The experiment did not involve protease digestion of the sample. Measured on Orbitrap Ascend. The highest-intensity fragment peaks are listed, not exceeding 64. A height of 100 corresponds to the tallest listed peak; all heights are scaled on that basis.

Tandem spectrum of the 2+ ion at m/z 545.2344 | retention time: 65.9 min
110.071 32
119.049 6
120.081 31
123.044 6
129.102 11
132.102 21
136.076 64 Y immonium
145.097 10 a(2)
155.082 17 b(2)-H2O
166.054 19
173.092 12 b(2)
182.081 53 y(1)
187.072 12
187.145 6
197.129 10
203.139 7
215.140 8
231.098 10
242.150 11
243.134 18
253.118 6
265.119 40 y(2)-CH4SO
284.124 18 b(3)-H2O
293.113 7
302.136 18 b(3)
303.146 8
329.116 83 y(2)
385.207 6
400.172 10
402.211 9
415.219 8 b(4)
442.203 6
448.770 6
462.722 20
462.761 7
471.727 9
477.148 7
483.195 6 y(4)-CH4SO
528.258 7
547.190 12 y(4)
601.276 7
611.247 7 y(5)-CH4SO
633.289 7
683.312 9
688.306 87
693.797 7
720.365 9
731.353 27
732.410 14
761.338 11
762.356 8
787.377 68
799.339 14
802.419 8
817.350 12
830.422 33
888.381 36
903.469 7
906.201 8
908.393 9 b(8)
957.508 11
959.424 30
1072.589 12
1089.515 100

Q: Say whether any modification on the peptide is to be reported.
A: Yes, the following: oxidation on M8.

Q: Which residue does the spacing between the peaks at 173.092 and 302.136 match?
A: Spacing 129.044 -> glutamate (E), residue mass 129.043.

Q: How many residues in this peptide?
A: It has 9 residues.

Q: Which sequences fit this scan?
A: {"ATELQSMM[+15.9949]Y": "98%"}

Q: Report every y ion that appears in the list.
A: y1, y2 and y4.